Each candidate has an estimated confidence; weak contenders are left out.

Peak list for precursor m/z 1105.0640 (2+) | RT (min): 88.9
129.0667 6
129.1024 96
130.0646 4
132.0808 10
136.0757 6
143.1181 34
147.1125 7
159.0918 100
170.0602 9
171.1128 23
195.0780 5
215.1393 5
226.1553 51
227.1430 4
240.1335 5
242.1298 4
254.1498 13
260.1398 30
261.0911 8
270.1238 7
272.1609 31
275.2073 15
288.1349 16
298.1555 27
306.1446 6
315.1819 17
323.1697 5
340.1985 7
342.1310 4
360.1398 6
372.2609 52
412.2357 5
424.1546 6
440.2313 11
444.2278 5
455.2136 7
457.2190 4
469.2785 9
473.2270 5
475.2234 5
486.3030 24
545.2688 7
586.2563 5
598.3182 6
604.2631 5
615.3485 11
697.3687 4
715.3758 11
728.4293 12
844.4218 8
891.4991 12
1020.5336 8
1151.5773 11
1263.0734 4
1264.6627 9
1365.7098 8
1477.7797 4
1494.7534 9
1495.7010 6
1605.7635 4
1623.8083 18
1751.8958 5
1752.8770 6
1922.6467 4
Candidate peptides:
* GITWKEETLMEYLENPKK (confidence 99%)
PTMs: none; Formula: C100H157N23O31S; Calculated monoisotopic mass: 2208.1137 Da; Precursor mass error: -0.1 ppm; Explained intensity: 84%; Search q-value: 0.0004; From protein: Cytochrome c (CYCS, P00004); Position in protein: 57-74; Neutral mass: 2208.113 Da; Order not fixed by the main ion series: G1-I2
Fragment matches: [(147.1125, "y(1)"), (275.2073, "y(2)"), (372.2609, "y(3)"), (486.3030, "y(4)"), (615.3485, "y(5)"), (728.4293, "y(6)"), (891.4991, "y(7)"), (1020.5336, "y(8)"), (1151.5773, "y(9)"), (1264.6627, "y(10)"), (1365.7098, "y(11)"), (1494.7534, "y(12)"), (1623.8083, "y(13)"), (1751.8958, "y(14)"), (171.1128, "b(2)"), (272.1609, "b(3)"), (715.3758, "b(6)"), (844.4218, "b(7)"), (129.1024, "y(1)-H2O"), (469.2785, "y(4)-NH3"), (598.3182, "y(5)-NH3"), (1605.7635, "y(13)-H2O"), (254.1498, "b(3)-H2O"), (440.2313, "b(4)-H2O"), (697.3687, "b(6)-H2O"), (143.1181, "a(2)"), (215.1393, "int. IT"), (226.1553, "int. PK"), (260.1398, "int. TW-CO"), (261.0911, "int. ME"), (270.1238, "int. TW-H2O"), (288.1349, "int. TW"), (315.1819, "int. WK"), (340.1985, "int. NPK"), (342.1310, "int. EET-H2O"), (360.1398, "int. EET"), (424.1546, "int. MEY"), (444.2278, "int. WKE"), (473.2270, "int. EETL"), (475.2234, "int. ETLM"), (545.2688, "int. TWKE"), (136.0757, "immonium Y"), (159.0918, "immonium W")]

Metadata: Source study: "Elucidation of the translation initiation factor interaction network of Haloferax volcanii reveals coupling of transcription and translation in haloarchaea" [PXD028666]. The sample was obtained from Haloferax volcanii. Sample details: material: cytoplasmic extract, nickel affinity eluate; extract: His6-tag co-affinity isolation, tryptic digest. The proteins had been digested by trypsin. MS/MS on LTQ Orbitrap Velos, fragmentation by HCD.